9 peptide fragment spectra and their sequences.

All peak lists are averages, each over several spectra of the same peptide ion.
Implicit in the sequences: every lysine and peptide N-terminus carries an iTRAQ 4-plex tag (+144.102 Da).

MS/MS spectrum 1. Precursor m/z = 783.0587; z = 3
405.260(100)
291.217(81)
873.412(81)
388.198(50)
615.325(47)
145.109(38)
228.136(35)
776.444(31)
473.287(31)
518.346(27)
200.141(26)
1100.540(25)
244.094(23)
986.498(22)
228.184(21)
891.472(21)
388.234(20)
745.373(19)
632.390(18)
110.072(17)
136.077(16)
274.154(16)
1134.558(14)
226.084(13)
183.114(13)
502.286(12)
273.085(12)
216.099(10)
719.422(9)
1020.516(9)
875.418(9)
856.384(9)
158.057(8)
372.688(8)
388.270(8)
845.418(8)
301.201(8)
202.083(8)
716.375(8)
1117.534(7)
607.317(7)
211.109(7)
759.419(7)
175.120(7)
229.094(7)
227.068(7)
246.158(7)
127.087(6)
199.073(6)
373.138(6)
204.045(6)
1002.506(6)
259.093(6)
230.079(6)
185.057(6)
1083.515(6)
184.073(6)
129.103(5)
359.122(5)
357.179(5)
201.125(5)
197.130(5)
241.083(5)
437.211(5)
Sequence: ENINEELNINEDGSNINK (99%)
Chemical formula: C91[13C]6H159N27[15N]2O38
Monoisotopic mass: 2346.1543 Da
Intensity explained: 77%
Identified fragments:
ion	m/z
y2	405.260
y1	291.217
b6	873.412
b2	388.198
b4	615.325
cleaved tag	145.109
int(NI)	228.136
y6	776.444
a3	473.287
y3	518.346
int(NI-28)	200.141
b8	1100.540
int(NE)	244.094
b7	986.498
y7	891.472
y2-17	388.234
y4	632.390
b1	274.154
y9	1134.558
int(NE-18)	226.084
int(NE-28)	216.099
y5	719.422
y8	1020.516
b6-17	856.384
a6	845.418
int(SN)	202.083
y9-17	1117.534
y6-17	759.419
a1	246.158
int(NEE)	373.138
y8-18	1002.506
int(EE)	259.093
b8-17	1083.515
int(SN-18)	184.073
int(NED)	359.122
int(INE)	357.179
int(EE-18)	241.083

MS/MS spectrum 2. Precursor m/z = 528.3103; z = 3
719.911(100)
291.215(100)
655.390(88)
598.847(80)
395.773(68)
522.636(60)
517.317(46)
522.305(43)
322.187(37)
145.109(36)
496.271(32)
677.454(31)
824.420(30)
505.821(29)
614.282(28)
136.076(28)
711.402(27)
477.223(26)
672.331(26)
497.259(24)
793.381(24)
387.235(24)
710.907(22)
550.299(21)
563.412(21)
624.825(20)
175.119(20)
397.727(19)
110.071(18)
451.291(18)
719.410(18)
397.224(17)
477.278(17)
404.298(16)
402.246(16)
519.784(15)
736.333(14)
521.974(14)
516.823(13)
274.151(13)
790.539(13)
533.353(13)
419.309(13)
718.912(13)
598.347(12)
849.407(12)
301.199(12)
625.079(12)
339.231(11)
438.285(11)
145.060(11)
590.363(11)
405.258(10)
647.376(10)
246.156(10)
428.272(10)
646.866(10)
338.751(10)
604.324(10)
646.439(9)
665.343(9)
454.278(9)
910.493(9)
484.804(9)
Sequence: ELYNELNKK (99%)
Chemical formula: C63[13C]9H119N16[15N]3O20
Monoisotopic mass: 1581.9092 Da
Intensity explained: 47%
Identified fragments:
ion	m/z
y1	291.215
y8^2	655.390
y7^2	598.847
y4^2	395.773
parent-17^3	522.636
y6^2	517.317
parent-18^3	522.305
cleaved tag	145.109
y3	677.454
imm. Y	136.076
b5	793.381
b2	387.235
b3	550.299
y2	563.412
y5-18^2	451.291
b1	274.151
y4	790.539
y3^2	339.231
a1	246.156

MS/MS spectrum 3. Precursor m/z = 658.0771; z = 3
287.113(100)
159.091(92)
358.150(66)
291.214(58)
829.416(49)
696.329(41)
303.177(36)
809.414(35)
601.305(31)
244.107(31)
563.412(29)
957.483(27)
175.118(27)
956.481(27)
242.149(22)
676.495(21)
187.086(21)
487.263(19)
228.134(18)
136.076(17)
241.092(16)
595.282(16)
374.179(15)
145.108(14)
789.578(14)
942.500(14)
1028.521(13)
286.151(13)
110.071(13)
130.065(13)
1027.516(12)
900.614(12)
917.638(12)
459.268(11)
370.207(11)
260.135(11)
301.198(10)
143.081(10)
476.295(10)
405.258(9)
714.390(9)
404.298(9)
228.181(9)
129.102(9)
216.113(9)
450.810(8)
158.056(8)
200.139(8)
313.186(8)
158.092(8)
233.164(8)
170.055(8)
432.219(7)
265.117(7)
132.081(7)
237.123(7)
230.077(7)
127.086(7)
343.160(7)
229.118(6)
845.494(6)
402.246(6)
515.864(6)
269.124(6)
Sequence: DNLNLDLIQIIKK (99%)
Chemical formula: C81[13C]9H158N21[15N]3O24
Monoisotopic mass: 1971.2094 Da
Intensity explained: 28%
Identified fragments:
ion	m/z
y1	291.214
b6	829.416
b4	601.305
y2	563.412
y3	676.495
b3	487.263
b2	374.179
cleaved tag	145.108
y4	789.578
b7	942.500
y5-17	900.614
y5	917.638
a3	459.268
b1	260.135
b5	714.390
y5-17^2	450.810
int(NLD)	343.160
y6^2	515.864

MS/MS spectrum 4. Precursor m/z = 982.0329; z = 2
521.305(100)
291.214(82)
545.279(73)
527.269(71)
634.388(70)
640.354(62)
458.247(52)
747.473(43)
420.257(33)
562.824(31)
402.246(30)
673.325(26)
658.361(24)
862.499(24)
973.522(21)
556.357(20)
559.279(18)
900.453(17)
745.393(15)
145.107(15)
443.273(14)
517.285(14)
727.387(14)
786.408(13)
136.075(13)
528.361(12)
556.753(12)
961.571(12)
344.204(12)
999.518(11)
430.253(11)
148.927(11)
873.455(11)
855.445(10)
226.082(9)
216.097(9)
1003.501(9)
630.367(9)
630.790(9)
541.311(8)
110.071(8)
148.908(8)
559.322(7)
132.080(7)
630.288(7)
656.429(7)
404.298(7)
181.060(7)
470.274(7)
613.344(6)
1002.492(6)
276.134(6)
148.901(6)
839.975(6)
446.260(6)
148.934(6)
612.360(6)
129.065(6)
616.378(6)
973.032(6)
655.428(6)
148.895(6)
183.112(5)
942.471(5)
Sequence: AQNSISQEVDILTEK (99%)
Chemical formula: C78[13C]6H143N21[15N]2O30
Monoisotopic mass: 1962.0513 Da
Intensity explained: 69%
Identified fragments:
ion	m/z
y3	521.305
y1	291.214
b4	545.279
b4-18	527.269
y4	634.388
b5-18	640.354
b3	458.247
y5	747.473
y2	420.257
y2-18	402.246
b5	658.361
y6	862.499
parent-17^2	973.522
b6	745.393
cleaved tag	145.107
a4	517.285
b6-18	727.387
y7	961.571
b2	344.204
a3	430.253
b7	873.455
b7-18	855.445
int(SQ)	216.097
a5	630.367
b8	1002.492
y4-18	616.378
parent-18^2	973.032

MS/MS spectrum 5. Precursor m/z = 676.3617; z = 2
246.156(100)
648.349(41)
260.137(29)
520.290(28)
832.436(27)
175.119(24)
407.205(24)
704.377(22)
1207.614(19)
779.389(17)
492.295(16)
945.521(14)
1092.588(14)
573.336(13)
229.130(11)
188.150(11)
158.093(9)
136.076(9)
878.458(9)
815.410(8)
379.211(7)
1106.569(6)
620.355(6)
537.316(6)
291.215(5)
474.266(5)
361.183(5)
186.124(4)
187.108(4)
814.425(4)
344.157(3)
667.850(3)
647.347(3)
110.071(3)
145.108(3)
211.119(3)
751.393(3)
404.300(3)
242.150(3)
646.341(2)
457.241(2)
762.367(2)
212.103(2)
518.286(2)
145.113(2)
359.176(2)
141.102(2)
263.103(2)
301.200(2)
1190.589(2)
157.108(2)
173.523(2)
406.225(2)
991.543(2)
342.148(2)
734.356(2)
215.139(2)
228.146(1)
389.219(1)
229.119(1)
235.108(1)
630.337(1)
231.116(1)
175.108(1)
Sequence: DFLQMVLDAR (99%)
Chemical formula: C57[13C]3H98N15[15N]O17S
Monoisotopic mass: 1350.7088 Da
Intensity explained: 83%
Identified fragments:
ion	m/z
y2	246.156
b4	648.349
b1	260.137
b3	520.290
y7	832.436
y1	175.119
b2	407.205
y6	704.377
b5	779.389
a3	492.295
y8	945.521
y9	1092.588
y5	573.336
y2-17	229.130
y1-17	158.093
b6	878.458
y7-17	815.410
a2	379.211
b8	1106.569
a4	620.355
y4	474.266
y3	361.183
y7-18	814.425
y3-17	344.157
parent-17^2	667.850
cleaved tag	145.108
a5	751.393
int(LQ)	242.150
y4-17	457.241
b5-17	762.367
int(QMV)	359.176
y1-18	157.108
b7	991.543
y2-18	228.146
int(FLQ)	389.219
int(LD)	229.119
b4-18	630.337
int(MV)	231.116

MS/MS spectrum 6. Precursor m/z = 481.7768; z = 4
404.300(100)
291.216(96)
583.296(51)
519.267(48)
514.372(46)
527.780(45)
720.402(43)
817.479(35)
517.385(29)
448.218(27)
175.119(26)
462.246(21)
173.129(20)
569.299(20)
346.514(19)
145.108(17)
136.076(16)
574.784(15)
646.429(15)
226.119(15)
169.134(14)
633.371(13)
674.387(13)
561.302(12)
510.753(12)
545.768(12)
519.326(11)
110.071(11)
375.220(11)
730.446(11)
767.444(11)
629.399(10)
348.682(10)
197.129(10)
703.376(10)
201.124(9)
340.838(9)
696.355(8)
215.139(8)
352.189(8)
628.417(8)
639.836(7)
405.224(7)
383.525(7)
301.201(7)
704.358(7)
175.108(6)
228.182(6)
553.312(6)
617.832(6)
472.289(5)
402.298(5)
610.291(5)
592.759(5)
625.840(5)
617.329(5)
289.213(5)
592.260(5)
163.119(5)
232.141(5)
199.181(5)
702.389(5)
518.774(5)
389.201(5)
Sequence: EREHLNNQLEILK (99%)
Chemical formula: C78[13C]6H142N24[15N]2O25
Monoisotopic mass: 1923.0781 Da
Intensity explained: 47%
Identified fragments:
ion	m/z
y2	404.300
y1	291.216
b8^2	583.296
b7^2	519.267
y3	517.385
b6^2	462.246
b7^3	346.514
cleaved tag	145.108
b8-17^2	574.784
y4	646.429
b7-17^2	510.753
imm. H	110.071
y4-17	629.399
b4^2	348.682
b4	696.355
y4-18	628.417
b9^2	639.836
b5^2	405.224
b10^2	704.358
b8^3	389.201

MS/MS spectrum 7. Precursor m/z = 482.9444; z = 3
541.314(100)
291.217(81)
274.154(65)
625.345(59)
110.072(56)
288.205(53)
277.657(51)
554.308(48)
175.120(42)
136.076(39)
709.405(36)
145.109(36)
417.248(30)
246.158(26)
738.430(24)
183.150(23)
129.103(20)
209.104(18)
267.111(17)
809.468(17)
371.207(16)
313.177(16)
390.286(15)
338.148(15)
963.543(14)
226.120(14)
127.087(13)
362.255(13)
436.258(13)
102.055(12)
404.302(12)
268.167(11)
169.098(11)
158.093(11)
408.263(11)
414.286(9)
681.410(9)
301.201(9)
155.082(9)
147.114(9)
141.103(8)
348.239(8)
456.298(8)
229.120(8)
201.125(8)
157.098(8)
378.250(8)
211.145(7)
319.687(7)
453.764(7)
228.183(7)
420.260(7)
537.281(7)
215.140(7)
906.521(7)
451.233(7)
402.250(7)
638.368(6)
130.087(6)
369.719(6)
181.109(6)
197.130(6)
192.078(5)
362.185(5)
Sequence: EPLGPALAHELR (99%)
Chemical formula: C62[13C]3H107N18[15N]O18
Monoisotopic mass: 1445.8112 Da
Intensity explained: 75%
Identified fragments:
ion	m/z
b4	541.314
b1	274.154
y5	625.345
imm. H	110.072
y2	288.205
y4^2	277.657
y4	554.308
y1	175.120
b6	709.405
cleaved tag	145.109
y3	417.248
a1	246.158
y6	738.430
int(PL-28)	183.150
int(AH)	209.104
int(HE)	267.111
y7	809.468
b2	371.207
y5^2	313.177
int(AHE)	338.148
y9	963.543
int(GPA)	226.120
int(GP-28)	127.087
int(PLGPA)	436.258
imm. E	102.055
int(PLG)	268.167
int(PA)	169.098
y1-17	158.093
a6	681.410
int(GP)	155.082
int(PA-28)	141.103
a3	456.298
int(PL)	211.145
y8^2	453.764
y4-17	537.281
y8	906.521
int(LAHE)	451.233
b5	638.368
y6^2	369.719
int(AH-28)	181.109

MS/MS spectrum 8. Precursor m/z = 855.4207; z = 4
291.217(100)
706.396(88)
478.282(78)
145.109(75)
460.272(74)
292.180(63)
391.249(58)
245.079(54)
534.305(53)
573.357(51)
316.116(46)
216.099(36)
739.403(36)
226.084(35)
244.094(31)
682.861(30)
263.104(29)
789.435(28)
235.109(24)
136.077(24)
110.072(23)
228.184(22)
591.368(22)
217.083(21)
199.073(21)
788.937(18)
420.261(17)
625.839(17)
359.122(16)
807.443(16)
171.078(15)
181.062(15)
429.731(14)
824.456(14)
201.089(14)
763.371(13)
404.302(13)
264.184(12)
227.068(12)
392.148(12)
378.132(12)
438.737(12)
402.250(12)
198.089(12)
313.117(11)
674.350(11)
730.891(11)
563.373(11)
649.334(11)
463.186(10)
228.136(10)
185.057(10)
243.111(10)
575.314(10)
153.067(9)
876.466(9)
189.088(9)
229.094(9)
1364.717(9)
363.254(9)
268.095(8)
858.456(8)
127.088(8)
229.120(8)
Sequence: FVSIDTSQNEDFDEAVLNTNKNDNEK (99%)
Chemical formula: C137[13C]9H228N37[15N]3O54
Monoisotopic mass: 3417.6538 Da
Intensity explained: 88%
Identified fragments:
ion	m/z
y1	291.217
b5	706.396
b3	478.282
cleaved tag	145.109
b3-18	460.272
b1	292.180
b2	391.249
int(ED)	245.079
y3	534.305
b4-18	573.357
int(DEA)	316.116
int(SQ)	216.099
y10^2	739.403
int(NE-18)	226.084
int(NE)	244.094
y9^2	682.861
int(DF)	263.104
b6-18	789.435
int(DF-28)	235.109
b4	591.368
int(DT)	217.083
int(DT-18)	199.073
y11^2	788.937
y2	420.261
y8^2	625.839
int(NED)	359.122
b6	807.443
int(TS-18)	171.078
y12^2	824.456
int(EA)	201.089
y5	763.371
a1	264.184
int(ED-18)	227.068
int(EDF)	392.148
int(DFD)	378.132
y2-18	402.250
int(SQ-18)	198.089
y9-17^2	674.350
y10-17^2	730.891
a4	563.373
y4	649.334
int(FDEA)	463.186
int(LN)	228.136
int(QN)	243.111
y7^2	575.314
b7-18	876.466
int(TS)	189.088
y9	1364.717
a2	363.254
int(ID)	229.120

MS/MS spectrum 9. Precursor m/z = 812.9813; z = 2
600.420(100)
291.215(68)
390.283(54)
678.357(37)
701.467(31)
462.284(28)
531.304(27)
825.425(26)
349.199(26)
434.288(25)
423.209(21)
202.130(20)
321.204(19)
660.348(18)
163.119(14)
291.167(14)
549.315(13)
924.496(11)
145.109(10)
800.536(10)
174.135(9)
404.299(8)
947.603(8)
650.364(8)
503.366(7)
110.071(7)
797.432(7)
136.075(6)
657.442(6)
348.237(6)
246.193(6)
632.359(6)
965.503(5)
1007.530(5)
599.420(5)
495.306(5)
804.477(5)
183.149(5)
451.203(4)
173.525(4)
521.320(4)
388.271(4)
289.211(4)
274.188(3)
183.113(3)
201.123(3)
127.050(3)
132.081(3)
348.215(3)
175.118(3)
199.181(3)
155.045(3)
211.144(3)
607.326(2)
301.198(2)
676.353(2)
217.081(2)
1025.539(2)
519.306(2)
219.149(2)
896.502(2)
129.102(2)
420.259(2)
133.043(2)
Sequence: GFLSEFVTPIVK (99%)
Chemical formula: C73[13C]6H125N15[15N]2O19
Monoisotopic mass: 1623.9480 Da
Intensity explained: 78%
Identified fragments:
ion	m/z
y4	600.420
y1	291.215
y2	390.283
b5	678.357
y5	701.467
b3	462.284
b4-18	531.304
b6	825.425
b2	349.199
a3	434.288
b1	202.130
a2	321.204
b5-18	660.348
b4	549.315
b7	924.496
cleaved tag	145.109
y6	800.536
a1	174.135
y7	947.603
a5	650.364
y3	503.366
a6	797.432
b8-18	1007.530
int(PI-28)	183.149
a4	521.320
y1-17	274.188
int(LS-18)	183.113
int(LS)	201.123
int(PI)	211.144
int(SE)	217.081
b8	1025.539
a7	896.502

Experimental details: Derived from Plasmodium falciparum. The peptide ions were fragmented by HCD.